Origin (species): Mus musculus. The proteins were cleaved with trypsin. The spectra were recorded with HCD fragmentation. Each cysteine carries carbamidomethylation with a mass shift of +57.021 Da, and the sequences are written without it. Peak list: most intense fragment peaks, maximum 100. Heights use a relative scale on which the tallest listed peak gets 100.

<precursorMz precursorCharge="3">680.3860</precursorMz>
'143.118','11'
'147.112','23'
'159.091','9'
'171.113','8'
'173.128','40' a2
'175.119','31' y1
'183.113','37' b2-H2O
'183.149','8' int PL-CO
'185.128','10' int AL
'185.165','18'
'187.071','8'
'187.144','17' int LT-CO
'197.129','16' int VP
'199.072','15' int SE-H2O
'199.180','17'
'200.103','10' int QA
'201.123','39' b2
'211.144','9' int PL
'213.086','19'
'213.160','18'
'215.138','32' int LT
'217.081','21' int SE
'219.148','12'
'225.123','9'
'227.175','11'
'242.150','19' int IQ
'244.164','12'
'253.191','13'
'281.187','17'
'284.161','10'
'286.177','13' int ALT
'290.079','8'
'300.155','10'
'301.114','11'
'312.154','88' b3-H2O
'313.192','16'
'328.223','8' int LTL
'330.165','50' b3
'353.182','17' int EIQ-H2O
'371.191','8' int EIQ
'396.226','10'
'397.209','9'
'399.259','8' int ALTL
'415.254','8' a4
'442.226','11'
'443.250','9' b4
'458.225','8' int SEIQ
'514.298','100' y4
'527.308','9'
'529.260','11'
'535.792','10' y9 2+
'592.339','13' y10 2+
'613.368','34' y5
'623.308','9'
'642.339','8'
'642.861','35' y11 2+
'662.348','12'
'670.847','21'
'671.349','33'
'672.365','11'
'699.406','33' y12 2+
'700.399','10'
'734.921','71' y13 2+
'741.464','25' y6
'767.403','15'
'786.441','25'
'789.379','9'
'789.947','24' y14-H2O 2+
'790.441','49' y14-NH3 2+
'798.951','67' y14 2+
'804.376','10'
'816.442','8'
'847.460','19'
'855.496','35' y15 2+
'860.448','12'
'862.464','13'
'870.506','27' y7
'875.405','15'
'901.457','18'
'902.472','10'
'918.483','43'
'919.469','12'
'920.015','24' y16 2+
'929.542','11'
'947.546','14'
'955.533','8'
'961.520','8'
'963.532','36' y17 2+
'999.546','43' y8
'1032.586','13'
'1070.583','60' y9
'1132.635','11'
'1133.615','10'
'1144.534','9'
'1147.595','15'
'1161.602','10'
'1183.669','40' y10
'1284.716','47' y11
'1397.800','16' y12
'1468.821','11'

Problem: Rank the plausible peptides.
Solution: LSEIQALTLAEEKVPLER (confidence 99%)

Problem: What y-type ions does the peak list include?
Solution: y1, y4, y5, y6, y7, y8, y9, y10, y11, y12, y13, y14, y15, y16 and y17.